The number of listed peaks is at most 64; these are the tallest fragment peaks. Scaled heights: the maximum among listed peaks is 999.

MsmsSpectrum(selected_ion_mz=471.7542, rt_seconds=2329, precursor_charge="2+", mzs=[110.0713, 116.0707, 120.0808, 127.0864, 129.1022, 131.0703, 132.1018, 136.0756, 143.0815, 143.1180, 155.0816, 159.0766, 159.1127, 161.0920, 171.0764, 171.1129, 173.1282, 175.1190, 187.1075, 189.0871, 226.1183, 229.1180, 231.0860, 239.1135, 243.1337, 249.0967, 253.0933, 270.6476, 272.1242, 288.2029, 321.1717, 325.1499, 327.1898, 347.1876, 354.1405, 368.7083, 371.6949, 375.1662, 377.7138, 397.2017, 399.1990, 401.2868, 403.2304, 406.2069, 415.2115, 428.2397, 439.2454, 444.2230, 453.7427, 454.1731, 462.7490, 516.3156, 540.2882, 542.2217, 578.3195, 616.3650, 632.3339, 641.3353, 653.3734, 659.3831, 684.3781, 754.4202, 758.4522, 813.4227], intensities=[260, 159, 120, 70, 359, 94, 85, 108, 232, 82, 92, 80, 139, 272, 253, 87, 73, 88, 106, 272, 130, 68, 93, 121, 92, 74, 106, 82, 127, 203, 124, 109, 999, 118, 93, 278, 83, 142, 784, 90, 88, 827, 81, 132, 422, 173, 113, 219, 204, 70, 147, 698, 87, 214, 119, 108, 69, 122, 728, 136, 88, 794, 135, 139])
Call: STTHDLRL
Certainty: 99%
PTMs: none | Elemental formula: C39H67N13O14 | Monoisotopic mass: 941.4930 Da | Matched intensity: 60% | Bond coverage: 7 of 7 | Protein's organism: Homo sapiens | Observed mass: 941.494 Da
Marked peaks:
132.1018 → y_1
288.2029 → y_2
401.2868 → y_3
516.3156 → y_4
653.3734 → y_5
327.1898 → y_5^2
754.4202 → y_6
377.7138 → y_6^2
428.2397 → y_7^2
189.0871 → b_2
542.2217 → b_5
406.2069 → b_7^2
368.7083 → y_6-H2O^2
171.0764 → b_2-H2O
272.1242 → b_3-H2O
397.2017 → b_7-H2O^2
161.0920 → a_2
462.7490 → parent-H2O^2
229.1180 → internal DL
239.1135 → internal TH
253.0933 → internal HD
354.1405 → internal THD
110.0713 → imm H

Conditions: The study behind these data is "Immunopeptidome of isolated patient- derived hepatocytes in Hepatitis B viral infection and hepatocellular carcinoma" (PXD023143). The sample was prepared from Homo sapiens. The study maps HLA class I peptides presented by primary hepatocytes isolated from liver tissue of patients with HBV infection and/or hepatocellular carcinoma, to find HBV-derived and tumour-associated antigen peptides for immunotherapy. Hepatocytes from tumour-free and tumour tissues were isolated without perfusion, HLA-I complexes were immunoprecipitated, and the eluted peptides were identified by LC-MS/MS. Sample details: extract: HLA-I bound peptides (immunoprecipitation). Protease treatment was omitted before the peptides were measured. Fragmentation was carried out by HCD, with Orbitrap Fusion Lumos as the instrument.